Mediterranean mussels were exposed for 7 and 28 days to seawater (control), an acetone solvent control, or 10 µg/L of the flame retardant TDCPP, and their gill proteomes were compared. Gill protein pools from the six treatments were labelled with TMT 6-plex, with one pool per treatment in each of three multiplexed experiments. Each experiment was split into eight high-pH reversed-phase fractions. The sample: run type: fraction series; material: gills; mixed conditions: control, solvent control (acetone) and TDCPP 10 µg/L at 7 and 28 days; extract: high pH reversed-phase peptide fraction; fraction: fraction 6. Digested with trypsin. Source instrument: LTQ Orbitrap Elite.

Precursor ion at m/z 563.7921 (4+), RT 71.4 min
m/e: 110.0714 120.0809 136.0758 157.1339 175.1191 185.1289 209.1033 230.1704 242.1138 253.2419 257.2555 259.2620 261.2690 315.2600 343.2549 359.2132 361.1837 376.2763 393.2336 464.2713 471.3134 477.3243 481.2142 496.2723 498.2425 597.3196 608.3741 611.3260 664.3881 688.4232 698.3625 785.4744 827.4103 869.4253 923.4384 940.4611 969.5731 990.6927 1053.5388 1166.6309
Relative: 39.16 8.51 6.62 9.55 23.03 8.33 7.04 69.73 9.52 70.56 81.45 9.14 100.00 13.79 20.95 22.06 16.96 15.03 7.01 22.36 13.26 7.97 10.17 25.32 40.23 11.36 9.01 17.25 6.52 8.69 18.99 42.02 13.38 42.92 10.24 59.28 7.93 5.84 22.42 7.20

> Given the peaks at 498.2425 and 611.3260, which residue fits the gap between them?
Taking the difference yields 113.0835, in agreement with leucine or isoleucine (L/I), residue mass 113.0841.

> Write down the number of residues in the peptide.
19 residues.

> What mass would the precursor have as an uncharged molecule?
Multiplying (m/z − 1.00728) by 4 gives a neutral mass of 2251.139 Da.

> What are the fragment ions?
175.1191 y1; 361.1837 y3; 498.2425 y4; 611.3260 y5; 869.4253 y8; 940.4611 y9; 1053.5388 y10; 1166.6309 y11; 359.2132 b1; 496.2723 b2; 597.3196 b3; 698.3625 b4; 827.4103 b5; 481.2142 y4-NH3; 923.4384 y9-NH3; 157.1339 int(AL-CO); 185.1289 int(AL); 209.1033 int(HA); 110.0714 immonium H; 230.1704 tag ion

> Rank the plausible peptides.
(tmt)-EHTTESTALLAGNSIHADR
Chance of being right: 99%